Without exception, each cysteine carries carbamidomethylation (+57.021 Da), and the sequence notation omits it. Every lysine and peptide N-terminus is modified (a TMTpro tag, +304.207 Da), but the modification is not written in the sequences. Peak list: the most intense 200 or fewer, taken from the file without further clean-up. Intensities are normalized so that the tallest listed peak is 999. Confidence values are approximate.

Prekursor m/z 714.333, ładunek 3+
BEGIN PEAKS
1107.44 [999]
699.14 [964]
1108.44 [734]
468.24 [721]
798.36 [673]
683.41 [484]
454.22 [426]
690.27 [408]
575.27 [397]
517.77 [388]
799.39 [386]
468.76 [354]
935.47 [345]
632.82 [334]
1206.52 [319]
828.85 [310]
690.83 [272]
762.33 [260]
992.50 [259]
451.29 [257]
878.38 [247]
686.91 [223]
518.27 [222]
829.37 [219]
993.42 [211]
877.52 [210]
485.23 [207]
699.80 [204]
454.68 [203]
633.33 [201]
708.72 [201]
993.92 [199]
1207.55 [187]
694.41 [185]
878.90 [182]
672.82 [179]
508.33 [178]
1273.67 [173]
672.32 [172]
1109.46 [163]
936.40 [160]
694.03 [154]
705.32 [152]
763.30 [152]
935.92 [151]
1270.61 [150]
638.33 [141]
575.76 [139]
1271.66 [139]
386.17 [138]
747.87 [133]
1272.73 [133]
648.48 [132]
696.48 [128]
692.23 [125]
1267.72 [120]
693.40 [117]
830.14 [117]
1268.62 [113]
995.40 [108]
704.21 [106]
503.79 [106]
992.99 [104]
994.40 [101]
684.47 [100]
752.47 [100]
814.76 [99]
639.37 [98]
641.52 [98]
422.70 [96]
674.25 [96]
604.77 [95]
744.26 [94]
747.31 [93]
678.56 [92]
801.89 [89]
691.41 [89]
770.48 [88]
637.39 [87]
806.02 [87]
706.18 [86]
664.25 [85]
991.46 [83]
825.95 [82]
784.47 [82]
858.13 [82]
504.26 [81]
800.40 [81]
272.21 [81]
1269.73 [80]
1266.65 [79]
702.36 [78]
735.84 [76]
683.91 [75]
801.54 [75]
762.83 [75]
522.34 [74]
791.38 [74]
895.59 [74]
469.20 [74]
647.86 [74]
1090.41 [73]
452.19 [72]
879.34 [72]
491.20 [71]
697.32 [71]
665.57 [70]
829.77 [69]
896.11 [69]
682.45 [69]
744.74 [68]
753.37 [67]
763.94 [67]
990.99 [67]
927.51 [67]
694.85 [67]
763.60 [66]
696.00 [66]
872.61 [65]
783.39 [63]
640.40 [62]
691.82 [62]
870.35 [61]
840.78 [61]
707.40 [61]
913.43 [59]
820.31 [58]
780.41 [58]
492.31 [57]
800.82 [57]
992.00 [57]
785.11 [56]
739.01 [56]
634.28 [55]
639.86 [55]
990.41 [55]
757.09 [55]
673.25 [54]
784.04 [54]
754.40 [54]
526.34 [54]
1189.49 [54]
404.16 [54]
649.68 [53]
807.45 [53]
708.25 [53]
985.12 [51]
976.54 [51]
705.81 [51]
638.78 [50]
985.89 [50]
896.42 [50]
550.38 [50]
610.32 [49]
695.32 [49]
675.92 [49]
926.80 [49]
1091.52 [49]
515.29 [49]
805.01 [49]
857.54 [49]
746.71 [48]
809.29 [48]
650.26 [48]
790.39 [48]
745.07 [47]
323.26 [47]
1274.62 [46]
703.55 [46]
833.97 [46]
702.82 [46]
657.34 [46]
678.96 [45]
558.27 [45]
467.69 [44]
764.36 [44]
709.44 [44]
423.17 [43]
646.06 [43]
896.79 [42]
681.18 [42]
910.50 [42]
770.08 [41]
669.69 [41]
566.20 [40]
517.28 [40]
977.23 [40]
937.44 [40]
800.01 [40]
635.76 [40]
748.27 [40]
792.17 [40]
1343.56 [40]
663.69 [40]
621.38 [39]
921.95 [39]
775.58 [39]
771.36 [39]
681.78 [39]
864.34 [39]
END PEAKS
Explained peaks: 1107.44 = y9, 1108.44 = y9 isotope, 468.24 = b4(2+) or y4-NH3, 798.36 = b3, 690.27 = b8(2+), 575.27 = b6(2+), 517.77 = b5(2+), 799.39 = b3 isotope, 935.47 = b4 or b12(2+), 632.82 = b7(2+), 1206.52 = y10, 828.85 = b10(2+), 762.33 = y6, 992.50 = y8, 878.38 = b11(2+), 485.23 = y4, 1207.55 = y10 isotope, 672.32 = y11(2+), 638.33 = b2, 386.17 = y3, 752.47 = y12(2+), 747.31 = b9(2+), 825.95 = y13(2+), 272.21 = y2, 491.20 = b1, 780.41 = b3-H2O, 610.32 = a2, 1343.56 = y11
Peptide: WFCHVDDDNYVNPR - very strong, 99%
Explained intensity: 33% | Bond coverage: 12 of 13 | Measured neutral mass: 2139.977 Da | Stretches of unproven order: P13-R14

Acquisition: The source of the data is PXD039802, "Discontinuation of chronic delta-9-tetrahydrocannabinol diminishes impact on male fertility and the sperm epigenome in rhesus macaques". The sample was obtained from Macaca mulatta. Experimental condition: run type: fraction series; material: seminal fluid; mixed conditions: pre-THC, moderate THC, heavy THC and post-discontinuation samples plus pooled reference. The sample was digested using trypsin. Recorded on Orbitrap Fusion. Fragment m/z values are accurate only to about 0.5.